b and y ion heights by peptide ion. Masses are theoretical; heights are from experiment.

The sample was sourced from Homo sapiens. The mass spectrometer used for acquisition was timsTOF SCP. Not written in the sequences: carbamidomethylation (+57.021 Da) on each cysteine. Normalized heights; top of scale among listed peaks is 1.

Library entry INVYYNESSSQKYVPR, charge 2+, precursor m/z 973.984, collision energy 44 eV
228.134=1.00 <b2>
272.172=0.60 <y2>
371.240=0.63 <y3>
490.266=0.90 <b4>
534.303=0.80 <y4>

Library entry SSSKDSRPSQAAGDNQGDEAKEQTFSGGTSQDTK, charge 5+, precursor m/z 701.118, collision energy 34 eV
248.160=0.74 <y2>
340.167=0.07 <y6(2+)>
363.187=0.25 <y3>
390.198=0.07 <b4>
440.704=0.58 <y9(2+)>
491.246=0.36 <y4>
505.225=0.45 <b5>
514.238=0.74 <y10(2+)>
566.273=0.87 <b11(2+)>
578.278=0.46 <y5>
592.257=0.33 <b6>
601.792=0.57 <b12(2+)>
630.302=0.17 <b13(2+)>
679.326=0.42 <y6>
687.816=0.92 <b14(2+)>
736.347=0.45 <y7>
744.837=0.57 <b15(2+)>
748.358=0.46 <b7>
757.360=0.10 <y14(2+)>
792.879=0.53 <y15(2+)>
793.369=0.75 <y8>
808.867=0.54 <b16(2+)>
837.377=0.14 <b17(2+)>
880.401=1.00 <y9>
894.891=0.49 <b18(2+)>
943.424=0.41 <y18(2+)>
959.412=0.50 <b19(2+)>
994.931=0.47 <b20(2+)>
1027.469=0.26 <y10>
1060.502=0.27 <b10>

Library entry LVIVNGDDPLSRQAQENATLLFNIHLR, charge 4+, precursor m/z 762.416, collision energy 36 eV
213.160=0.41 <b2>
326.244=0.61 <b3>
425.262=0.21 <y3>
425.312=0.77 <b4>
456.774=0.58 <y7(2+)>
513.316=1.00 <y8(2+)>
538.346=0.28 <y4>
539.355=0.51 <b5>
563.840=0.58 <y9(2+)>
652.389=0.86 <y5>
704.383=0.40 <b13(2+)>
720.902=0.36 <y12(2+)>
784.931=0.42 <y13(2+)>
799.457=0.54 <y6>
820.449=0.51 <y14(2+)>
826.430=0.33 <b8>
912.541=0.46 <y7>
923.483=0.25 <b9>
925.474=0.33 <b17(2+)>
1025.625=0.09 <y8>
1111.114=0.33 <y19(2+)>
1197.710=0.40 <y10>

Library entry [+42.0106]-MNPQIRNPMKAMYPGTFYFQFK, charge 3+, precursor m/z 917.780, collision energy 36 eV
513.213=0.54 <b4>
569.308=0.38 <y4>
662.337=0.48 <b11(2+)>
727.857=0.85 <b12(2+)>
782.398=0.11 <b6>
809.389=1.00 <b13(2+)>
896.441=0.42 <b7>
1134.562=0.30 <y9>

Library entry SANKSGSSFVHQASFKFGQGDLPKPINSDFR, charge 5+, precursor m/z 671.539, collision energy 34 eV
322.187=0.56 <y2>
424.717=1.00 <y7(2+)>
437.214=0.24 <y3>
488.246=0.35 <b5>
524.246=0.26 <y4>
537.291=0.48 <y9(2+)>
545.268=0.27 <b6>
615.797=0.31 <b12(2+)>
632.300=0.24 <b7>
638.289=0.68 <y5>
651.315=0.56 <b13(2+)>
679.857=0.54 <y12(2+)>
694.831=0.34 <b14(2+)>
751.373=0.32 <y6>
772.397=0.54 <y14(2+)>
832.413=0.45 <b16(2+)>
845.931=0.33 <y15(2+)>
848.426=0.44 <y7>
866.400=0.36 <b9>
965.469=0.28 <b10>
976.521=0.15 <y8>
998.487=0.48 <b19(2+)>
1073.574=0.21 <y9>
1084.511=0.45 <b21(2+)>
1102.528=0.18 <b11>